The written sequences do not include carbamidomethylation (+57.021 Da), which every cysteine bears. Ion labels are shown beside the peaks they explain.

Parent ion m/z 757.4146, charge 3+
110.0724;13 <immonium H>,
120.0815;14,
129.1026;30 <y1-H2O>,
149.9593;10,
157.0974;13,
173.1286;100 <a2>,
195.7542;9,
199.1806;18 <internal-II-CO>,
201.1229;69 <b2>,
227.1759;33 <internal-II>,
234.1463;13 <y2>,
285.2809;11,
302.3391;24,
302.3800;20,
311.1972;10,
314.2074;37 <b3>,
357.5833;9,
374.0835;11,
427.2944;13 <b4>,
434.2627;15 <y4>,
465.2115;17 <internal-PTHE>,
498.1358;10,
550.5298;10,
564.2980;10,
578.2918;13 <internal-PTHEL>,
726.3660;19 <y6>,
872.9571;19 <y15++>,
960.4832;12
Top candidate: SIILVPTHELVDQVYETVSK, 90%
Elemental formula: C103H168N24O33 | Precursor error: +0.6 ppm | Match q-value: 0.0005 | From protein: ATP-dependent RNA helicase MRH4, mitochondrial (MRH4, P53166) | Protein's organism: Saccharomyces cerevisiae | Measured neutral mass: 2269.222 Da | Stretches of unproven order: S1-I2, P6-V14, Y15-E16, T17-V18, S19-K20

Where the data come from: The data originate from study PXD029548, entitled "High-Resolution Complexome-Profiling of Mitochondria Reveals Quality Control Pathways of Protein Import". The sample was obtained from Saccharomyces cerevisiae. Complexome profiling of yeast mitochondria: digitonin-solubilised mitochondrial protein assemblies were separated by blue native gel electrophoresis, the gel lane was cryo-sliced into 0.3 mm slices and each slice was analysed by quantitative LC-MS to build abundance-mass profiles for the mitochondrial proteome. The profiles were used to find assemblies and quality-control factors at the protein import gate. Recorded for this sample: material: isolated mitochondria; extract: digitonin-solubilised protein complexes, blue native gel slice; fraction: gel slice 113. The protein sample was treated with trypsin for digestion. Spectrometer: Orbitrap Exploris 480.